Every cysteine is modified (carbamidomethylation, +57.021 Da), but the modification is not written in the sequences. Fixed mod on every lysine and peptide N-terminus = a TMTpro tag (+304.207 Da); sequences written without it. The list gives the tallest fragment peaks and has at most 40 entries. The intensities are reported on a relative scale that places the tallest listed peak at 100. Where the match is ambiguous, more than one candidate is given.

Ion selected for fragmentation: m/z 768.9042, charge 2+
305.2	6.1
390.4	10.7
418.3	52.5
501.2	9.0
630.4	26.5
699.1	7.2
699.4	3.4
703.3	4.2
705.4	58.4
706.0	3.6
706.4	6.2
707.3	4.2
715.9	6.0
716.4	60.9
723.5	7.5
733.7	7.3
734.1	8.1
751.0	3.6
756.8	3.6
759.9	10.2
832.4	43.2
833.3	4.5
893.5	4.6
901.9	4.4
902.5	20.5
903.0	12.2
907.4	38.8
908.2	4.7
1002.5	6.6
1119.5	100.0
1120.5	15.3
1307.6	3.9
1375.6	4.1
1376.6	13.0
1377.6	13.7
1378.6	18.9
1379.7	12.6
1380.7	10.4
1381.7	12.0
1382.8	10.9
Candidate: LPDSDGITVCR (0.90)
Mods: only the fixed ones
Precursor error: +0.0 ppm
Explained intensity: 57%
Precursor neutral mass: 1535.794 Da
Order not shown by the fragments: P2-D3, S4-D5, G6-I7, T8-R11
Labelled peaks: 390.4 = a1; 418.3 = b1; 630.4 = b3; 699.4 = b4-H2O; 705.4 = y6; 759.9 = prec-H2O++; 832.4 = b5; 833.3 = b5 isotope; 907.4 = y8; 908.2 = y8 isotope; 1002.5 = b7; 1119.5 = y10; 1120.5 = y10 isotope

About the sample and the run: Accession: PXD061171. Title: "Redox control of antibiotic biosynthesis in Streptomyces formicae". Species: Streptomyces formicae. Sample details: material: whole-cell biomass; medium: SFM agar; time: 5 days growth. Peptides were generated by digestion with trypsin. Acquisition: CID on Orbitrap Eclipse. Fragment m/z values are accurate only to about 0.5.